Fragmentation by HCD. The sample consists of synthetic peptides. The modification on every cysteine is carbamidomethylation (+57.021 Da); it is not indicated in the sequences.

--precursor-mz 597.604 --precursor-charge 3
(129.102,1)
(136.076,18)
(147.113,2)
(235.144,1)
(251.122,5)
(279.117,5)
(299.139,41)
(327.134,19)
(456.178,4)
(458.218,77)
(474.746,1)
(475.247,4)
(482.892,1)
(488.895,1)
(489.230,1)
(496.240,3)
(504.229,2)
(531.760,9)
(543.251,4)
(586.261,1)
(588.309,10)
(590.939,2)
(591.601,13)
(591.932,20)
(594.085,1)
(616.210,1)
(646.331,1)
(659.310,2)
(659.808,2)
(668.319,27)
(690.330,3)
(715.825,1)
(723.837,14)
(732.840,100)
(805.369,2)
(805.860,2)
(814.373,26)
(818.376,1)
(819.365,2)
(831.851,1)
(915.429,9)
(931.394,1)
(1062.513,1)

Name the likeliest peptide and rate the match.
YYECIACGKTFNHK
Assignment confidence: confident
Alternatives: none close

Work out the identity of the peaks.
129.102 -> y1-H2O; 136.076 -> immonium Y; 147.113 -> y1; 299.139 -> a2; 327.134 -> b2; 456.178 -> b3; 488.895 -> y12^3; 489.230 -> y12^3 13C; 496.240 -> y8^2; 531.760 -> y9^2; 543.251 -> y13^3; 588.309 -> y10^2; 591.601 -> precursor-H2O^3; 591.932 -> precursor-NH3^3; 616.210 -> b4; 646.331 -> y5; 659.310 -> y11-H2O^2; 659.808 -> y11-NH3^2; 668.319 -> y11^2; 723.837 -> y12-H2O^2; 732.840 -> y12^2; 805.369 -> y13-H2O^2; 805.860 -> y13-NH3^2; 814.373 -> y13^2; 1062.513 -> y9